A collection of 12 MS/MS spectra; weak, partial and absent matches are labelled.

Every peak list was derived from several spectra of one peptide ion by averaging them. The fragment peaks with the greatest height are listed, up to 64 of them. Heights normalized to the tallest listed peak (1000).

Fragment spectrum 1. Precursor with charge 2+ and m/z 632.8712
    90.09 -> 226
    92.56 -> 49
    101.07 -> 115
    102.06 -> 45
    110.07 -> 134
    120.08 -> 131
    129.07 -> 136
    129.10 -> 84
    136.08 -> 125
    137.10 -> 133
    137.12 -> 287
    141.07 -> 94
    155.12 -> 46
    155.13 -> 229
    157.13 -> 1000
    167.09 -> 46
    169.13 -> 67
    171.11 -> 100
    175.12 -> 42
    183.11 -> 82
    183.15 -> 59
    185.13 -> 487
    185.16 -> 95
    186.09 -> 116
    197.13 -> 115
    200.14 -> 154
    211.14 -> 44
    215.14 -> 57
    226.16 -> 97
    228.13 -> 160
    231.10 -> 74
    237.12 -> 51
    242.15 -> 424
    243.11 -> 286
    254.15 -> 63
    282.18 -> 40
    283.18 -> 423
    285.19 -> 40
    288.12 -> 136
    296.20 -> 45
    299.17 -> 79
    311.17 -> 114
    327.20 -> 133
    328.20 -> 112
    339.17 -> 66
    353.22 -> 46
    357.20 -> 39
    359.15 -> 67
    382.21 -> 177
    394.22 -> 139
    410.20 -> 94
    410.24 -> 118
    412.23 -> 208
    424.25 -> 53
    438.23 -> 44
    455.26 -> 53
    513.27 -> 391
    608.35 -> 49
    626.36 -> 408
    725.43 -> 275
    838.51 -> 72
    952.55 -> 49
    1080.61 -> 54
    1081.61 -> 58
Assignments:
155.13	y1 +K(+8)
226.16	y2 +A
283.18	y3 +G
412.23	y4 +E
513.27	y5 +T
626.36	y6 +L
725.43	y7 +V
838.51	y8 +L
952.55	y9 +N
1080.61	y11 +GA
185.13	b2 +AL
242.15	b3 +G
137.12	y1-H2O
394.22	y4-H2O
608.35	y6-H2O
410.20	b5-NH3
157.13	a2
101.07	internal GA-CO
129.07	internal GA
171.11	internal LG
186.09	internal AN
197.13	internal LT-H2O
200.14	internal NL-CO
215.14	internal LT
228.13	internal NL
231.10	internal TE
243.11	internal GAN
288.12	internal TEG
299.17	internal ANL
327.20	internal NLV
359.15	internal TEGA
102.06	Imm-E
1081.61	y11 isotope
Peptide: ALGANLVLTEGAK(+8) (99%)
Mods: a heavy SILAC label on K13
Monoisotopic mass: 1263.7278 Da
Intensity explained: 72%

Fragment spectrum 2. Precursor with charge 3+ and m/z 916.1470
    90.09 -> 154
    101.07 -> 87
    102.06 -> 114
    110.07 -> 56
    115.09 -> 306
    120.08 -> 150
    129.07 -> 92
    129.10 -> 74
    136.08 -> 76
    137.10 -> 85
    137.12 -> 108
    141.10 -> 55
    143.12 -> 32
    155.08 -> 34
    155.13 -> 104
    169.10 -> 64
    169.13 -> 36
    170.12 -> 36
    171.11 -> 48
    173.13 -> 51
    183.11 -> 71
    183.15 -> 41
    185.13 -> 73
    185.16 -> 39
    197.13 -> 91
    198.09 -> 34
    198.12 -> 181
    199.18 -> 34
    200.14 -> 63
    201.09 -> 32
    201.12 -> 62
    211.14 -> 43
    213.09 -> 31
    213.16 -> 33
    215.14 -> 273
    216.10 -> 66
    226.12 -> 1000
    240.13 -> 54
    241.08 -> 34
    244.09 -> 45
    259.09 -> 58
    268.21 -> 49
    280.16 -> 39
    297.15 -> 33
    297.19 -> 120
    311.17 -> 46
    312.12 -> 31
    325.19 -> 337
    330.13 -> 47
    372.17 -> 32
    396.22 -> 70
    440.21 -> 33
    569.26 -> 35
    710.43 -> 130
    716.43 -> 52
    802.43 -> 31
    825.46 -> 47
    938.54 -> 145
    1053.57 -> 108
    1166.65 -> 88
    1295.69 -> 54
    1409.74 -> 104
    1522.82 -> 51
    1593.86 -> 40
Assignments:
155.13	y1 +K(+8)
268.21	y2 +L
710.43	y5 +R(+10)EF
825.46	y6 +D
938.54	y7 +L
1053.57	y8 +D
1166.65	y9 +L
1295.69	y10 +E
1409.74	y11 +N
1522.82	y12 +L
1593.86	y13 +A
137.12	y1-H2O
102.06	a1
215.14	a2
198.09	internal AGS-H2O
216.10	internal AGS
312.12	internal EEA-H2O
325.19	internal PQV
330.13	internal EEA
372.17	internal LEE
396.22	internal PQVA
101.07	Imm-Q
120.08	Imm-F
Peptide: EIPQVAGSLEEALNELDLDR(+10)EFLK(+8) (90%)
Mods: a heavy SILAC label on R20 and a heavy SILAC label on K24
Monoisotopic mass: 2745.4192 Da
Intensity explained: 39%

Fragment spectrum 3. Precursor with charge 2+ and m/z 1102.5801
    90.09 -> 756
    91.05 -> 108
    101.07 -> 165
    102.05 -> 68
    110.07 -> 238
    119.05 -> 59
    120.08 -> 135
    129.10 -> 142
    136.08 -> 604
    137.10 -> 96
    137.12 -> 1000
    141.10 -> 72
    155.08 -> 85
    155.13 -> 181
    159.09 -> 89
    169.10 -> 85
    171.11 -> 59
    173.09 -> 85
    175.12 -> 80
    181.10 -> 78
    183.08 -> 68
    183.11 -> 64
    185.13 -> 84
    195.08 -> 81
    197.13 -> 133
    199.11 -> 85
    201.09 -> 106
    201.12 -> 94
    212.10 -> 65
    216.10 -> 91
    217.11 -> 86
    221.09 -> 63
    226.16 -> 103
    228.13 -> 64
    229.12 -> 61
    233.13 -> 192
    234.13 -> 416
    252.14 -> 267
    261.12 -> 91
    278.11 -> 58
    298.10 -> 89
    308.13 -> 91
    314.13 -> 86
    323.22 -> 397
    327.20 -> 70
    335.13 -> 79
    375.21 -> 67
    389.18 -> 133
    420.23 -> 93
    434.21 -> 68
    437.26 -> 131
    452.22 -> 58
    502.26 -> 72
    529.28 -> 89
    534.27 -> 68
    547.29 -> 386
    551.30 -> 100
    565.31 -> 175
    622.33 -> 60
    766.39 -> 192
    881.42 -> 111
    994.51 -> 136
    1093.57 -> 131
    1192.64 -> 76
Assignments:
155.13	y1 +K(+8)
226.16	y2 +A
323.22	y3 +P
437.26	y4 +N
551.30	y5 +N
766.39	y7 +SQ
881.42	y8 +D
994.51	y9 +L
1093.57	y10 +V
1192.64	y11 +V
201.09	b2 +EA
452.22	b4 +DK(+8)
565.31	b5 +L
622.33	b6 +G
137.12	y1-H2O
420.23	y4-NH3
534.27	y5-NH3
183.08	b2-H2O
298.10	b3-H2O
434.21	b4-H2O
102.05	a1
173.09	a2
327.20	internal NLV
335.13	internal GYN
101.07	Imm-Q
136.08	Imm-Y
Peptide: EADK(+8)LGYNLVVLDSQNNPAK(+8) (99%)
Mods: a heavy SILAC label on K4 and a heavy SILAC label on K20
Monoisotopic mass: 2203.1456 Da
Intensity explained: 47%

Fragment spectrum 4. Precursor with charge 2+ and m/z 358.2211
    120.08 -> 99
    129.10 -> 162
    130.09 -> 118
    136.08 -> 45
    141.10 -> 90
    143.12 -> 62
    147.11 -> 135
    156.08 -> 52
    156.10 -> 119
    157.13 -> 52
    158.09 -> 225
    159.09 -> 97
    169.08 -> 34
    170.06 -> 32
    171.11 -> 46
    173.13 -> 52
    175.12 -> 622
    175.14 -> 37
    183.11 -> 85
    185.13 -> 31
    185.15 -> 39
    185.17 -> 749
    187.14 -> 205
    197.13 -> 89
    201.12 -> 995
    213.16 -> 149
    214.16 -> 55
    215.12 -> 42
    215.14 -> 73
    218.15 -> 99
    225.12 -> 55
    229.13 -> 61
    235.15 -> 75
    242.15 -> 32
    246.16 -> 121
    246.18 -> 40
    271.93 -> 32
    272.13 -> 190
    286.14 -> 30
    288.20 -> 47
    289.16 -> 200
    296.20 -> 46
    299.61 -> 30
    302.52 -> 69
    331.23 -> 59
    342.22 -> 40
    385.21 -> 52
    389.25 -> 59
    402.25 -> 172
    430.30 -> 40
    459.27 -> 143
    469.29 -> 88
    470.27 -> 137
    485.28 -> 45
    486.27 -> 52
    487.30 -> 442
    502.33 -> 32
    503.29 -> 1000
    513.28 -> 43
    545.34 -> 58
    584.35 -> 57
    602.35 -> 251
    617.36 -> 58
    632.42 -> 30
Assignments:
147.11	y1 +K
218.15	y2 +A
331.23	y3 +L
430.30	y4 +V
545.34	y5 +D
602.35	y6 +G
171.11	b2 +LG
286.14	b3 +D
385.21	b4 +V
129.10	y1-H2O
130.09	y1-NH3
201.12	y2-NH3
584.35	y6-H2O
143.12	a2
Peptide: LGDVLAK (99%)
Mods: none
Monoisotopic mass: 714.4276 Da
Intensity explained: 25%

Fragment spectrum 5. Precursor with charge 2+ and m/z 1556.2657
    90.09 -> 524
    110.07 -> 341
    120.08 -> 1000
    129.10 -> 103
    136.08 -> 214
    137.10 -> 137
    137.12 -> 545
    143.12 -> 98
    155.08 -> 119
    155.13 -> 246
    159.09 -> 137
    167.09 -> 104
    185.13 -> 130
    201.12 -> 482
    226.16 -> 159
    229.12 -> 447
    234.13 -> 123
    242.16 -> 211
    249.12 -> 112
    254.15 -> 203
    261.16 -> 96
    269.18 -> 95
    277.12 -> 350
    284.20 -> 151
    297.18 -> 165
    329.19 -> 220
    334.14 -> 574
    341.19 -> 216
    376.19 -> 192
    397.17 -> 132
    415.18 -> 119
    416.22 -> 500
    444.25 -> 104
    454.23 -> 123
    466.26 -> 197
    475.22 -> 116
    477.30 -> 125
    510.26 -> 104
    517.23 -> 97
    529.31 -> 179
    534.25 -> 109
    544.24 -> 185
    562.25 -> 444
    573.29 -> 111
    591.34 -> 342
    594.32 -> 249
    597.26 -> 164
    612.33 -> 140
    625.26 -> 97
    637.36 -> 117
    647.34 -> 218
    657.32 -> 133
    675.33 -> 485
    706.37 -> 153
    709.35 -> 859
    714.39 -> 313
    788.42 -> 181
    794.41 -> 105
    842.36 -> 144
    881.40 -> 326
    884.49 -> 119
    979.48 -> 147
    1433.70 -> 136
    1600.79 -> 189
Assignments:
155.13	y1 +K(+8)
226.16	y2 +A
341.19	y3 +D
477.30	y4 +K(+8)
591.34	y5 +N
706.37	y6 +D
979.48	y8 +SW
1600.79	y15
229.12	b2 +DL
376.19	b3 +F
562.25	b5 +EG
675.33	b6 +L
788.42	b7 +L
137.12	y1-H2O
1433.70	y27-NH3++
544.24	b5-H2O
657.32	b6-H2O
201.12	a2
534.25	a5
647.34	a6
254.15	internal PGV
284.20	internal GLL
334.14	internal FEG
454.23	internal PGVAE
110.07	Imm-H
120.08	Imm-F
159.09	Imm-W
Peptide: DLFEGLLVSDLDGHPAPGVAESWDNK(+8)DAK(+8) (90%)
Mods: a heavy SILAC label on K26 and a heavy SILAC label on K29
Monoisotopic mass: 3110.5168 Da
Intensity explained: 52%

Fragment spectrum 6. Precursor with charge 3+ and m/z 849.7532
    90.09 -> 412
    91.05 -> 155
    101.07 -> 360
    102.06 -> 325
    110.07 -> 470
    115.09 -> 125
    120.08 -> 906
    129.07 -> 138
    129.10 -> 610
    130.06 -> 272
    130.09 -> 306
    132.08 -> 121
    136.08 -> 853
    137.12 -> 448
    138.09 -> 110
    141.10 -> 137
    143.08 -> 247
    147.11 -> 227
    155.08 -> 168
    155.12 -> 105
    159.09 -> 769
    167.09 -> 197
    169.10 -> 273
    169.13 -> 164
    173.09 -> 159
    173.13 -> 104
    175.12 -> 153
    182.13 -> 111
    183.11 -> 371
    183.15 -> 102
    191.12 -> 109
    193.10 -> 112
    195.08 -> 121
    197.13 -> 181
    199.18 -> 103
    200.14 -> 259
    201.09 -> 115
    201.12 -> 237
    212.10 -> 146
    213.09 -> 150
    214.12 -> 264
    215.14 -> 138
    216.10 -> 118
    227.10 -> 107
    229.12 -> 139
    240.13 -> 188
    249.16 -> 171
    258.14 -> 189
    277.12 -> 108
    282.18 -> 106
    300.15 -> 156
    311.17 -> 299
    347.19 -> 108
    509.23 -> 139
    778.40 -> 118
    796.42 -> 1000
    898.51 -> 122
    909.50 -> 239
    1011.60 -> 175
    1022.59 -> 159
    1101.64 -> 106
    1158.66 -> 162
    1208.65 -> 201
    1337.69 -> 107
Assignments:
147.11	y1 +K
347.19	y3 +AE
898.51	y8
1011.60	y9 +L
1158.66	y10 +F
129.10	y1-H2O
130.09	y1-NH3
258.14	y2-H2O
101.07	a1
200.14	a2
282.18	internal PAL
102.06	Imm-E
120.08	Imm-F
159.09	Imm-W
Peptide: QVM(cam)QSWADAEWFLNRPALAEK (70%) or (cam)-QVMQSWADAEWFLNRPALAEK (10%) or QVMQSWADAE(cam)WFLNRPALAEK (5%) or QVMQSWAD(cam)AEWFLNRPALAEK (5%)

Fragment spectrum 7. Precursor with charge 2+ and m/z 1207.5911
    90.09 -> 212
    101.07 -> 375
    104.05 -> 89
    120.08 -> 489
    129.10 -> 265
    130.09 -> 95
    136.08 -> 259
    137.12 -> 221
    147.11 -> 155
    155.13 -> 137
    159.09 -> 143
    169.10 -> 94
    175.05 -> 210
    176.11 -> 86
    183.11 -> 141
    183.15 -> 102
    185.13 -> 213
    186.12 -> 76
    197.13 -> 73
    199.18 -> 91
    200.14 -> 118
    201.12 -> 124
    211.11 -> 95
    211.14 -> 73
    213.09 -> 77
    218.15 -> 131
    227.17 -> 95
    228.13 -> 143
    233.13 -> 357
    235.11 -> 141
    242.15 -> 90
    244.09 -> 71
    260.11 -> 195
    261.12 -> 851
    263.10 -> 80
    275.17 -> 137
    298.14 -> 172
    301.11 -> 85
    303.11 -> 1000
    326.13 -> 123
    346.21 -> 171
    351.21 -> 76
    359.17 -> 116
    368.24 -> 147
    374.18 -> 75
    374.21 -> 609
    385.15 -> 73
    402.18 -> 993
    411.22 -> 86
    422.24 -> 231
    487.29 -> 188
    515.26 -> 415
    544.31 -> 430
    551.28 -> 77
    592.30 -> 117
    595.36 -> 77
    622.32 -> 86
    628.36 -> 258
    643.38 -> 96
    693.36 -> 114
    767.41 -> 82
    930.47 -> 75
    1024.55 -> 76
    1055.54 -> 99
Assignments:
185.13	y1 +R(+10)
211.11	b2-H2O
326.13	b3-H2O
201.12	a2
101.07	Imm-Q
120.08	Imm-F
136.08	Imm-Y
Peptide: EVDFFSIGTNDLTQYTLAVDR(+10) (60%)

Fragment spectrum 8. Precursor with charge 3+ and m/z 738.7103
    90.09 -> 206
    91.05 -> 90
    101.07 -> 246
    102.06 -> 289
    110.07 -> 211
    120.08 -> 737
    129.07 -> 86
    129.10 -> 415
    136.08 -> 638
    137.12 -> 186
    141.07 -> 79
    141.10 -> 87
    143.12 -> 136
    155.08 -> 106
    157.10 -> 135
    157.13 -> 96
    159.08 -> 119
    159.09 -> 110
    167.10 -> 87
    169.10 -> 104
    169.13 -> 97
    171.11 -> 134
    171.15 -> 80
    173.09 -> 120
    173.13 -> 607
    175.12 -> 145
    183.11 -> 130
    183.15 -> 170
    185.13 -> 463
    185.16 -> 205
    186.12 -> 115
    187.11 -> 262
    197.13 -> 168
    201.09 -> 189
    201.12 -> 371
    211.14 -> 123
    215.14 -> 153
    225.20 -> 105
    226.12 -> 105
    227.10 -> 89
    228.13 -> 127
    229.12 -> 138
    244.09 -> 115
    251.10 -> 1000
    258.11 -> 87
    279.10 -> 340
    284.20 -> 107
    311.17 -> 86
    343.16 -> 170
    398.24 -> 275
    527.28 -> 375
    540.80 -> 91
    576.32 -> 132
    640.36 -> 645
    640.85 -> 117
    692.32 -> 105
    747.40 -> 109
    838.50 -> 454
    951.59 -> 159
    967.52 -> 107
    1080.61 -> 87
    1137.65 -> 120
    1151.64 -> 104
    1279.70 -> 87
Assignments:
185.13	y1 +R(+10)
284.20	y2 +V
398.24	y3 +N
527.28	y4 +E
640.36	y5 +L
838.50	y7 +VV
951.59	y8 +L
1137.65	y10 +GE
279.10	b2 +DY
251.10	a2
258.11	internal AEG
343.16	internal ENV
102.06	Imm-E
136.08	Imm-Y
Peptide: DYLDGVDVAEGELVVLENVR(+10) (99%)
Mods: a heavy SILAC label on R20
Monoisotopic mass: 2213.1091 Da
Intensity explained: 39%

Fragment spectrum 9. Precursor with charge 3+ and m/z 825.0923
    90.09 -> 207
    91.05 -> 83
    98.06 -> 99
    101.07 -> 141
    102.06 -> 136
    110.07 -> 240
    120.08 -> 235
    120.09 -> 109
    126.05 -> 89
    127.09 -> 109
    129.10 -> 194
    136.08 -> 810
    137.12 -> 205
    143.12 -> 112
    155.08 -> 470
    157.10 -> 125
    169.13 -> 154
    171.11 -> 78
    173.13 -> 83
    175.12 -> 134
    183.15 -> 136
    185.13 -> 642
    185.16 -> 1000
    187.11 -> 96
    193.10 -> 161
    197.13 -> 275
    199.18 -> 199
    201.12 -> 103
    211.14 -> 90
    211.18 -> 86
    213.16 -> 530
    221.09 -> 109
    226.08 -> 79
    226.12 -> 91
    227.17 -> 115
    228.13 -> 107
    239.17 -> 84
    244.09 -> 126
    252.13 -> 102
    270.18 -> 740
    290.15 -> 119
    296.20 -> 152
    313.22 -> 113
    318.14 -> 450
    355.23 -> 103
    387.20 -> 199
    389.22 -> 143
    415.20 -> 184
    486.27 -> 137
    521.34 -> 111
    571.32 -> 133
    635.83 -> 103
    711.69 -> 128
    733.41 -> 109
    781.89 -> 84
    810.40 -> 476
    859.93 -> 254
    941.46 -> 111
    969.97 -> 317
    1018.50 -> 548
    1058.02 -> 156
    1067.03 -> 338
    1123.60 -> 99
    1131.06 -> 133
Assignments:
185.13	y1 +R(+10)
521.34	y4 +AVR(+10)
571.32	y10++
635.83	y11++ +E
781.89	y13++ +YE
810.40	y14++ +G
859.93	y15++ +V
941.46	y16++ +Y
969.97	y17++ +G
1018.50	y18++ +P
1067.03	y19++ +P
1131.06	y21++ +GA
213.16	b2 +LV
270.18	b3 +G
1058.02	y19-H2O++
185.16	a2
127.09	internal PG-CO
129.10	internal VG-CO
143.12	internal AV-CO
155.08	internal PG
157.10	internal VG
171.11	internal AV
193.10	internal GY-CO
221.09	internal GY
226.08	internal EGG-H2O
226.12	internal GAP
228.13	internal VGA
244.09	internal EGG
252.13	internal PPG
318.14	internal PGY
415.20	internal PPGY
102.06	Imm-E
136.08	Imm-Y
Peptide: LVGAPPGYVGYEEGGYLTEAVR(+10)R(+10) (99%)
Mods: a heavy SILAC label on R22 and a heavy SILAC label on R23
Monoisotopic mass: 2472.2552 Da
Intensity explained: 68%

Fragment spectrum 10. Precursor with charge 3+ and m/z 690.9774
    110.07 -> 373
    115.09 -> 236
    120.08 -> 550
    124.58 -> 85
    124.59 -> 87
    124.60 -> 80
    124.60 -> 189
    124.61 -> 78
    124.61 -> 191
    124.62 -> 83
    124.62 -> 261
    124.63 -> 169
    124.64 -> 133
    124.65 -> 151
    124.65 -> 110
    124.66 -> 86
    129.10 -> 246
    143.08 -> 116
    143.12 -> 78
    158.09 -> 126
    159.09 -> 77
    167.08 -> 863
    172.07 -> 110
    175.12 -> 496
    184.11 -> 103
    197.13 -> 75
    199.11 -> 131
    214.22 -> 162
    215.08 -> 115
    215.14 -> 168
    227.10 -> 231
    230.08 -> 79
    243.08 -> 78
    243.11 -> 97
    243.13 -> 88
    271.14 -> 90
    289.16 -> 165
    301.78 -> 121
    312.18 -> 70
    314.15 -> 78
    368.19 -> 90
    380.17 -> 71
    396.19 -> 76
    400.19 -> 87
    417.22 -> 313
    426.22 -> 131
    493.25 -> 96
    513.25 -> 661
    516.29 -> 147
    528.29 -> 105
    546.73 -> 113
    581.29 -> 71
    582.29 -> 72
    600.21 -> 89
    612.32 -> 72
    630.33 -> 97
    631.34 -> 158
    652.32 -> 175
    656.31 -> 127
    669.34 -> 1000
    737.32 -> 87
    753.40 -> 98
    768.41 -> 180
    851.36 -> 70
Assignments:
175.12	y1 +R
312.18	y2 +H
426.22	y3 +N
513.25	y4 +S
612.32	y5 +V
669.34	y6 +G
768.41	y7 +V
158.09	y1-NH3
652.32	y6-NH3
243.08	b2-NH3
600.21	b5-H2O
110.07	Imm-H
Peptide: QMNDEIH(ph)QNLVGVSNHR (90%)
Mods: phosphorylation on H7
Monoisotopic mass: 2069.9102 Da
Intensity explained: 31%

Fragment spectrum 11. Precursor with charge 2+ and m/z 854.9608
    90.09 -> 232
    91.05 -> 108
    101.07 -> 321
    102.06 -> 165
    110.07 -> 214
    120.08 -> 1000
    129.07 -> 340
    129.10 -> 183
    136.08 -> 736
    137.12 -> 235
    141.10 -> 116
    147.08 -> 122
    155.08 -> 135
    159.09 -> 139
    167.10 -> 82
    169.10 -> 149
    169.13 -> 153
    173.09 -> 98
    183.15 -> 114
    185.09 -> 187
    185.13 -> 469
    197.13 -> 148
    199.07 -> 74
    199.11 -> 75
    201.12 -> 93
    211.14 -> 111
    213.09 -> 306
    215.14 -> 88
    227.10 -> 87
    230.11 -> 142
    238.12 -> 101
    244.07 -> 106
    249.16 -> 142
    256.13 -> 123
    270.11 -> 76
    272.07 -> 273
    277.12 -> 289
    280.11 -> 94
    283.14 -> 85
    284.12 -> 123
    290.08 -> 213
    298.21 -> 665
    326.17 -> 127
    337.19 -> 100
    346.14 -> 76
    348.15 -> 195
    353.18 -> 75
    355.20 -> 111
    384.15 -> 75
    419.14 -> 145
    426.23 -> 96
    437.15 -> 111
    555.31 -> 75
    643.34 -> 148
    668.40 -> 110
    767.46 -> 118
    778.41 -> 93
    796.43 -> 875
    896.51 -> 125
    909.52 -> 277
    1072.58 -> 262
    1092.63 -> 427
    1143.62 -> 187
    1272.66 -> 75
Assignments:
185.13	y1 +R(+10)
298.21	y2 +L
555.31	y5 +AAD
668.40	y6 +L
767.46	y7 +V
896.51	y8 +E
1092.63	y10 +PV
249.16	a2
326.17	internal PVE
101.07	Imm-Q
102.06	Imm-E
136.08	Imm-Y
Peptide: LYPDQPVEVLAADLR(+10) (99%)
Mods: a heavy SILAC label on R15
Monoisotopic mass: 1707.9071 Da
Intensity explained: 28%

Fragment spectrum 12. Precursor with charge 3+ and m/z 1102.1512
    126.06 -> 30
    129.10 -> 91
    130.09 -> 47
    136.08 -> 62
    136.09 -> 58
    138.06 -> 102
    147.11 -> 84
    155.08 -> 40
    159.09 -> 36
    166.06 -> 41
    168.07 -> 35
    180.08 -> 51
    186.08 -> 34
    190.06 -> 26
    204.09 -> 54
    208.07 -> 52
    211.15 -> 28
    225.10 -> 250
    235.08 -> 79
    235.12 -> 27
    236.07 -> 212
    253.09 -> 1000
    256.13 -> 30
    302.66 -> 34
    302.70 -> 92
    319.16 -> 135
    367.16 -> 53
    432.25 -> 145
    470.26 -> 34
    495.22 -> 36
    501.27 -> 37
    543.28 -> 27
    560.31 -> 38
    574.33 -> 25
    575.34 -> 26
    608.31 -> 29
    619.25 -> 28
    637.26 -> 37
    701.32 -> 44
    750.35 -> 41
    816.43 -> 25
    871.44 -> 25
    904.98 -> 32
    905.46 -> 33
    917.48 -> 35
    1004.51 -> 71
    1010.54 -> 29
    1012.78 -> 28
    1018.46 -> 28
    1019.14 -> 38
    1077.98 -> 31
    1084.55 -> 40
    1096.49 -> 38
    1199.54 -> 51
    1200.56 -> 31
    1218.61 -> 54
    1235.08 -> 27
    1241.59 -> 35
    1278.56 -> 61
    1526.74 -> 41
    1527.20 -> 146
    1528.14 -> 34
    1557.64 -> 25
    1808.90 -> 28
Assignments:
147.11	y1 +K
319.16	y3 +GD
432.25	y4 +L
560.31	y5 +Q
816.43	y7 +QQ
917.48	y8 +T
1004.51	y9 +S
253.09	b2 +DH
204.09	b4++ +PG
637.26	b6 +TE
750.35	b7 +I
129.10	y1-H2O
130.09	y1-NH3
543.28	y5-NH3
235.08	b2-H2O
619.25	b6-H2O
225.10	a2
1096.49	precursor-NH3+++
155.08	internal PG
235.12	internal HP
256.13	internal PGT
136.08	Imm-Y
159.09	Imm-W
Peptide: DHPGTEISAGWGSNSYQNYDVSTQQQLGDK with a sodium ion in place of a proton (+21.982 Da); the site is not settled (90%)

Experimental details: The sample originates from Escherichia coli. Fragmentation: HCD.